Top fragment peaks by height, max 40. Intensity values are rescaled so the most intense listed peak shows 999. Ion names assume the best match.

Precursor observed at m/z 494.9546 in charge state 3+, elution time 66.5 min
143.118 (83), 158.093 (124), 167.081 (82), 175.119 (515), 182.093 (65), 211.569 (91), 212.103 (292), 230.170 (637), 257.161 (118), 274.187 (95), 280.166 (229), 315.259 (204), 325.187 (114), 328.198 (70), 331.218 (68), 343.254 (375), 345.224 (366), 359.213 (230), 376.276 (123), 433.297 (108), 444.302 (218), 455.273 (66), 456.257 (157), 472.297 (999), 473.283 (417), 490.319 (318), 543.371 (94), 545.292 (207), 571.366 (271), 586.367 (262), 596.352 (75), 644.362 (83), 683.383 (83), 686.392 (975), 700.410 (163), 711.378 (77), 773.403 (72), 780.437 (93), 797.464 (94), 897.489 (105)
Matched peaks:
b2: 472.297
b4: 686.392
whole tag: 230.170
y1: 175.119
y4: 473.283
b1: 343.254
y3: 345.224
int(PN): 212.103
b3: 571.366
y5: 586.367
a2: 444.302
a1: 315.259
y6: 700.410
y4-NH3: 456.257
y1-NH3: 158.093
y2-NH3: 257.161
int(PNI): 325.187
b6: 897.489
y2: 274.187
y7: 797.464
a3: 543.371
y7-NH3: 780.437
y6-NH3: 683.383
y3-NH3: 328.198
y4-H2O: 455.273
Match: [TMT6plex]-LEVDPNIQAVR
Confidence: confident, 99%
Modified residues: a TMT 6/10/11-plex tag on the N-terminus
Molecular formula: C62[13C]4H112N17[15N]O20
Theoretical neutral mass: 1481.8405 Da
Mass error: +1.0 ppm
Explained intensity: 78%
Backbone bonds with an ion: 10 of 10
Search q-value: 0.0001
Measured neutral mass: 1481.842 Da
Stretches of unproven order: none

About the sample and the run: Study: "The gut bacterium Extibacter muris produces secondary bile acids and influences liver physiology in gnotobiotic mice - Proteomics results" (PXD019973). Taxon: Mus musculus. Sample details: material: liver. The sample was digested using trypsin. Instrument | Q Exactive HF.